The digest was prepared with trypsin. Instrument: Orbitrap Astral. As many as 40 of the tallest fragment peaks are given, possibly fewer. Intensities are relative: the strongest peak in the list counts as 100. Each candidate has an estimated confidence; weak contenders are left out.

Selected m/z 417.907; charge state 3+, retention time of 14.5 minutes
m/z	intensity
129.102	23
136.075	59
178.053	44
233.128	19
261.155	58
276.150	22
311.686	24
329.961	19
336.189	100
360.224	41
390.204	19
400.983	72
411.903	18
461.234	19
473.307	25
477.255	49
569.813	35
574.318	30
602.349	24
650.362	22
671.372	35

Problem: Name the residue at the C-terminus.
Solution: K, lysine.

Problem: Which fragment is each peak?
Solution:
  261.155 y3
  360.224 y4
  473.307 y5
  602.349 y6
  477.255 y9(2+)
  569.813 y11(2+)
  276.150 b5(2+)
  650.362 b6
  390.204 b7(2+)
  129.102 y1-H2O
  411.903 parent-H2O(3+)

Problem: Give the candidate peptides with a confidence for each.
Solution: LGKHDVELVGGK [99%]

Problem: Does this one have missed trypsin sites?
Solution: The peptide has 1, after K3.

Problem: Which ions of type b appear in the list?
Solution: b5, b6 and b7.